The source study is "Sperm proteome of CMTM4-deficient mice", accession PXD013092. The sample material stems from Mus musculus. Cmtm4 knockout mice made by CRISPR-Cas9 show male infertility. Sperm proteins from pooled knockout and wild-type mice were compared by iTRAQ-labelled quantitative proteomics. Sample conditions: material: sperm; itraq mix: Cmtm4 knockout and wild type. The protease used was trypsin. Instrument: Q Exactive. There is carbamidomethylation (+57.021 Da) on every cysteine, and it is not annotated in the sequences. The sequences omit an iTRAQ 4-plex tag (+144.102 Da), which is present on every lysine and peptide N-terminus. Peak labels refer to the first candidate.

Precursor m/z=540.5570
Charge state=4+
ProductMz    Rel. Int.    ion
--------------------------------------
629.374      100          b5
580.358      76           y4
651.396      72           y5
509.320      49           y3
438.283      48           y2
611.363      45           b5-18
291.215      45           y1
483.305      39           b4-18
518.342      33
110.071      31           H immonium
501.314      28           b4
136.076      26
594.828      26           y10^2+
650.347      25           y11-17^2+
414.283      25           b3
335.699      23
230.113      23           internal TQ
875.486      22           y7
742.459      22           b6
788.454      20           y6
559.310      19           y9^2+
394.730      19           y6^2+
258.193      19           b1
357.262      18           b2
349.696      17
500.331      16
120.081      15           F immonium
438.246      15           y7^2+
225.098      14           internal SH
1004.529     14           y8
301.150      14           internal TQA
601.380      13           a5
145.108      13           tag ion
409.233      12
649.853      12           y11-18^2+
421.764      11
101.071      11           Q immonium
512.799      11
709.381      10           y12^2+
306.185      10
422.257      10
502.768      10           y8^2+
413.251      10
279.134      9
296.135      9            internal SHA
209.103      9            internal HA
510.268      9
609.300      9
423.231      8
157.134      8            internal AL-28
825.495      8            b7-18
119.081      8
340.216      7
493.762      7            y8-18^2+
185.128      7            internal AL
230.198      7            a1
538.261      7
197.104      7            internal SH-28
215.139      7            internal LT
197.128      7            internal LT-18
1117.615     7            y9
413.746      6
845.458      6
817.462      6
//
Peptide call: LVGSQLTQALESHAAAFK
Probability: 0.99
Competing matches: none close
Mods: only the fixed ones; Calculated mass: 2158.1990 Da; Cleavages seen: 16 of 17; Protein match: Mannosyl-oligosaccharide glucosidase (Mogs, Q80UM7); Order not fixed by the main ion series: T7-Q8